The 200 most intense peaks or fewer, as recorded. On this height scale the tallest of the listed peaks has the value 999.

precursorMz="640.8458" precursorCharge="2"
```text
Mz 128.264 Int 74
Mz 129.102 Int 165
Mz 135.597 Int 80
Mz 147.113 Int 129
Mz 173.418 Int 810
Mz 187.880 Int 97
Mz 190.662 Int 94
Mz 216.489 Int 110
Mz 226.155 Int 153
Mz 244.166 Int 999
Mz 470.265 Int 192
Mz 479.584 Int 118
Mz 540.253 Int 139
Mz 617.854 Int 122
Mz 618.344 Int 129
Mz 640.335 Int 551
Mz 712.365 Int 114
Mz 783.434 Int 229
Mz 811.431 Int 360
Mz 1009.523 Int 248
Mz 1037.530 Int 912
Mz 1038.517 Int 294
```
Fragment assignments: 147.113 y1, 244.166 y2, 470.265 y4, 712.365 b7, 811.431 b8, 1037.530 b10, 129.102 y1-H2O, 226.155 y2-H2O, 783.434 a8
Candidate sequences:
#1 SNKAVDPVPEPK (0.90)
Molecular formula: C56H93N15O19
Calculated mass: 1279.6772 Da
Precursor error: -0.1 ppm
From protein: Meiotic sister-chromatid recombination protein 3 (MSC3, Q05812)
Residues: 438-449

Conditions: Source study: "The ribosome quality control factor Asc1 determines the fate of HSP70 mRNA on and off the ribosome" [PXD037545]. The sample originates from Saccharomyces cerevisiae. The study asks how the ribosome quality control factor Asc1 controls the fate of HSP70 mRNA, and which proteins interact with Asc1. FLAG-tagged Asc1 was immunoprecipitated from yeast grown under heat shock or basal conditions and the co-purifying proteins were identified by LC-MS/MS. Only one heat-shock immunoprecipitation run is in this dataset. Sample details: strain: BY4741; material: cell lysate; genotype: Asc1-3xFLAG tagged; treatment: heat shock 42°C; time: 1 h; medium: YPD; extract: anti-FLAG immunoprecipitation. Digested with trypsin. Data acquired on Orbitrap Fusion.